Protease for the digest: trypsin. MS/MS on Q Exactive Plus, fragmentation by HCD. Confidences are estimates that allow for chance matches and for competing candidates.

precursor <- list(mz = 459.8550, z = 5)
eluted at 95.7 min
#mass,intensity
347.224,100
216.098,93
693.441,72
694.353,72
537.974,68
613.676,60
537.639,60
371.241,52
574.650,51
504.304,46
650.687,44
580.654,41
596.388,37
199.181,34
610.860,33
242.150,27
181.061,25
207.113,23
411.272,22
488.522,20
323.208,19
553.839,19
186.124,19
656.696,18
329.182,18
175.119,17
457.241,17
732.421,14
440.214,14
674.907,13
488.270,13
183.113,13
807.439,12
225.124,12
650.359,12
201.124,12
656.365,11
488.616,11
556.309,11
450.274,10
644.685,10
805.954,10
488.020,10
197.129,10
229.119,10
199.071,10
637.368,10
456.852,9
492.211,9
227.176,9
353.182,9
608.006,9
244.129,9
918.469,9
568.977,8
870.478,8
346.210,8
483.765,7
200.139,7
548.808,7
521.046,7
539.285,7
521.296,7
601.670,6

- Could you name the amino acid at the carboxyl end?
  Arginine (R).

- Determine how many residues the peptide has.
  It contains 20 residues.

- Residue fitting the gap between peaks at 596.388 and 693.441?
  With a residue mass of 97.053, proline (P) matches the gap of 97.053.

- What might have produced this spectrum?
  SQIQVEFDKNVGEKPPKPVR
Probability correct: 99%

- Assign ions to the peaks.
  175.12 [y1], 371.24 [y3], 186.12 [y3^2], 596.39 [y5], 693.44 [y6], 347.22 [y6^2], 411.27 [y7^2], 504.30 [y9^2], 553.84 [y10^2], 610.86 [y11^2], 674.91 [y12^2], 450.27 [y12^3], 732.42 [y13^2], 488.62 [y13^3], 805.95 [y14^2], 537.64 [y14^3], 870.48 [y15^2], 580.65 [y15^3], 613.68 [y16^3], 656.37 [y17^3], 216.10 [b2], 329.18 [b3], 457.24 [b4], 556.31 [b5], 199.07 [b2-NH3], 440.21 [b4-NH3], 539.29 [b5-NH3], 197.13 [int PV], 201.12 [int VE-CO], 229.12 [int VE], 242.15 [int QI], 244.13 [int DK], 323.21 [int KPP], 537.97 [y14^3 M+1], 656.70 [y17^3 M+1]

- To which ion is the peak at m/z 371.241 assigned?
  Peak m/z 371.241 -> y3: the last 3 residues (PVR), charge 1+.

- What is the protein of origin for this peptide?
  Protein mini spindles (msps, Q9VEZ3), residues 797 to 816 (shared; other genes: 1).

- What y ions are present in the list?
  y1, y3, y5, y6, y7, y9, y10, y11, y12, y13, y14, y15, y16 and y17.

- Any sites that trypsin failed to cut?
  1, after K9.